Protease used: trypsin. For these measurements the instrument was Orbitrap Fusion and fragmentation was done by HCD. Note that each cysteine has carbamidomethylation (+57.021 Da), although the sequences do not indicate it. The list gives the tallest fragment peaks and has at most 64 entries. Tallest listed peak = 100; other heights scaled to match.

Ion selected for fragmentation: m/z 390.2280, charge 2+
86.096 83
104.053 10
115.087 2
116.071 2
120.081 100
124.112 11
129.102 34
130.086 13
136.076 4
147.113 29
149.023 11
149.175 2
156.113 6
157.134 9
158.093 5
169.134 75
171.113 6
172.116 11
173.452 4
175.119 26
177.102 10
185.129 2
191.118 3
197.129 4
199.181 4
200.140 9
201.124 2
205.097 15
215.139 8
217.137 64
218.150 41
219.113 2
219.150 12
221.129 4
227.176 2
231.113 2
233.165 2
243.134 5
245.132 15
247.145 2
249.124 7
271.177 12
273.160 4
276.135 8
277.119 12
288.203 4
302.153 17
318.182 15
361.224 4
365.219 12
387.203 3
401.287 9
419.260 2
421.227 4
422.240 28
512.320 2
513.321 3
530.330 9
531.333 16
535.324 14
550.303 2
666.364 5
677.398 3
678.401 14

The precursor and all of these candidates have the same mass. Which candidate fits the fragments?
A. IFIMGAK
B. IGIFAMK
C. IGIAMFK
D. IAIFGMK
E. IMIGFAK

Best fit: E

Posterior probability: 0.99
Marked peaks:
86.096,imm(L/I)
104.053,imm(M)
120.081,imm(F)
129.102,y1-H2O+
130.086,y1-NH3+
147.113,y1+
171.113,internal-IG
177.102,internal-GF-CO
191.118,internal-FA-CO
200.140,y2-H2O+
201.124,y2-NH3+
205.097,internal-GF
217.137,a2+
218.150,y2+
219.113,internal-FA
245.132,b2+
276.135,internal-GFA
302.153,internal-MIG
318.182,internal-IGF
365.219,y3+
422.240,y4+
535.324,y5+
666.364,y6+